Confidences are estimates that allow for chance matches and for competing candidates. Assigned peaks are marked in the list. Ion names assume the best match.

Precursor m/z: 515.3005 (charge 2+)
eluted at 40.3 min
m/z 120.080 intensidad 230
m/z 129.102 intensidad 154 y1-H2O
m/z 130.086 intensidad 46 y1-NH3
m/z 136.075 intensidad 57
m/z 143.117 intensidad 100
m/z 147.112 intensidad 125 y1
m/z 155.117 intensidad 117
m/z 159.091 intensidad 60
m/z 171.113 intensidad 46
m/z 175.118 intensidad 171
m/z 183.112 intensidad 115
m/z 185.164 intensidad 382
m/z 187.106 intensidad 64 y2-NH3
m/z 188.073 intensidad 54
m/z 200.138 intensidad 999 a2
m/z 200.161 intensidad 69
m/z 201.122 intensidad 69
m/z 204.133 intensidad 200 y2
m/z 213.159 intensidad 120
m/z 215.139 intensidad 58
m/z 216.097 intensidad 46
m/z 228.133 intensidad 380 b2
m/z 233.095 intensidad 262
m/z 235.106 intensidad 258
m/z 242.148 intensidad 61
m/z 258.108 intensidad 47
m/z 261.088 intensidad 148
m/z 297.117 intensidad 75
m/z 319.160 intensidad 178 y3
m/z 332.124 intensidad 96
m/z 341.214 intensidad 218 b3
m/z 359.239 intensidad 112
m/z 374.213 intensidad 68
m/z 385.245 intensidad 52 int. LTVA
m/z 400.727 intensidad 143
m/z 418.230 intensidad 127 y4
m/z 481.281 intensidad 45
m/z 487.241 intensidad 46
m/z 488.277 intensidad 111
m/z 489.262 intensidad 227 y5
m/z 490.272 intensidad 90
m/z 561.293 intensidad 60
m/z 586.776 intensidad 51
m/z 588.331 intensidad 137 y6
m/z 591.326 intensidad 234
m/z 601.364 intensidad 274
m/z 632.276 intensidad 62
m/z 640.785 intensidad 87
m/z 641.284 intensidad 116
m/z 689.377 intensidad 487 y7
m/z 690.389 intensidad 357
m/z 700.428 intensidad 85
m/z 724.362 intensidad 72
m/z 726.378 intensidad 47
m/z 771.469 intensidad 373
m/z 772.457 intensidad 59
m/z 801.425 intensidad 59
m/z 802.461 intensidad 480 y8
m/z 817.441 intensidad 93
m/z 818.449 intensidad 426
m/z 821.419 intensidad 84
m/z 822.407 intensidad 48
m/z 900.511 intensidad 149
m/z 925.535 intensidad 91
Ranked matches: {"NLLTVAVN[+0.9840]GK": "almost certain"}
Modified residues: deamidation on N8 | Formula: C45H80N12O15 | Calculated monoisotopic mass: 1028.5866 Da | Share of listed intensity explained: 39% | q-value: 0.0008

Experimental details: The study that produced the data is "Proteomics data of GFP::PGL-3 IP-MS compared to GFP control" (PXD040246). Material from Caenorhabditis elegans was analysed. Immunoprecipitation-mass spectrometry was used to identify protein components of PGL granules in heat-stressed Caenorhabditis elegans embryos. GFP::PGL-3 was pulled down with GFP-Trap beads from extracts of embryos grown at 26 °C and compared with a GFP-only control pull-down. The sample: material: embryos; treatment: heat stress (26 °C); extract: GFP-Trap immunoprecipitation. Proteins were cut into peptides with trypsin. The instrument was Orbitrap Exploris 480, and the fragmentation method was HCD.